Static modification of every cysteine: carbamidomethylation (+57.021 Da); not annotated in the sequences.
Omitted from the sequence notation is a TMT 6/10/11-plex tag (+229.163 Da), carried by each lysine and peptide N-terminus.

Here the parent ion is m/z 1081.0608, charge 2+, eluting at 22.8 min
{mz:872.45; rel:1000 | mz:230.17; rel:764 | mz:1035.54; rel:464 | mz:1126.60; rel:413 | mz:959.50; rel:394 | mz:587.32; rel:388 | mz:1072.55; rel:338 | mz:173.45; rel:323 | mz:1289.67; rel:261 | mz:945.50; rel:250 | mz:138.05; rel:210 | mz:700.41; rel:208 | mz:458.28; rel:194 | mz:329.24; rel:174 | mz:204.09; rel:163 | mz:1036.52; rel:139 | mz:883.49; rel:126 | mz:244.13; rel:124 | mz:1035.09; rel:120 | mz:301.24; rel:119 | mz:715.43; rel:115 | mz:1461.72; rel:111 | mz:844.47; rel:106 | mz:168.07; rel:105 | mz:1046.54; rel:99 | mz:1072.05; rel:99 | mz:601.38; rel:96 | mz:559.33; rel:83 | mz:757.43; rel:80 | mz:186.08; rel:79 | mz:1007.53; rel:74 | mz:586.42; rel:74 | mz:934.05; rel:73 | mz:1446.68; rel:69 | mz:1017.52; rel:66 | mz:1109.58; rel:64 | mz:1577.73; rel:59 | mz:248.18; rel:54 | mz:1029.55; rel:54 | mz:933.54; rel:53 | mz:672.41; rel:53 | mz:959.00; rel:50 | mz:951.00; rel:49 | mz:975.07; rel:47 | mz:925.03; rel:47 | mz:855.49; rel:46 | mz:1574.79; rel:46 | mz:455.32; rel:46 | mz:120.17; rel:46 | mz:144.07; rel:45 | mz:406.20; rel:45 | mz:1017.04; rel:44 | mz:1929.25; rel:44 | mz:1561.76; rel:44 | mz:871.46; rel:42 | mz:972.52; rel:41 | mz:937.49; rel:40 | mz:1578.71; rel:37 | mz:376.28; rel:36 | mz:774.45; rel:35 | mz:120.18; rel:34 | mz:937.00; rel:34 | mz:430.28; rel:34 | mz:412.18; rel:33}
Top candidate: VEELGDYPGQENKPQ (99%)
Mods: only the fixed ones | Formula: C89[13C]8H151N21[15N]2O32 | Measured neutral mass: 2160.107 Da | Residues the ladder does not order: P14-Q15
Ions assigned: y2 at 244.13; y3 at 601.38; y4 at 715.43; y5 at 844.47; y6 at 972.52; y7 at 1029.55; y8 at 1126.60; y9 at 1289.67; y11 at 1461.72; y12 at 1574.79; b1 at 329.24; b2 at 458.28; b3 at 587.32; b4 at 700.41; b5 at 757.43; b6 at 872.45; b11 at 1446.68; b13++ at 959.50; y8-NH3 at 1109.58; b7-H2O at 1017.52; b13-NH3++ at 951.00; a1 at 301.24; a2 at 430.28; a3 at 559.33; a4 at 672.41; parent-H2O++ at 1072.05; parent-NH3++ at 1072.55; PGQE internal at 412.18; KP internal at 455.32; PGQENK internal at 883.49; intact tag at 230.17

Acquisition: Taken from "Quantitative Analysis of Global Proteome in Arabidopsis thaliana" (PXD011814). The sample derives from Arabidopsis thaliana. Recorded for this sample: material: seedling. Proteolysis was carried out with trypsin. Acquired on Q Exactive with HCD.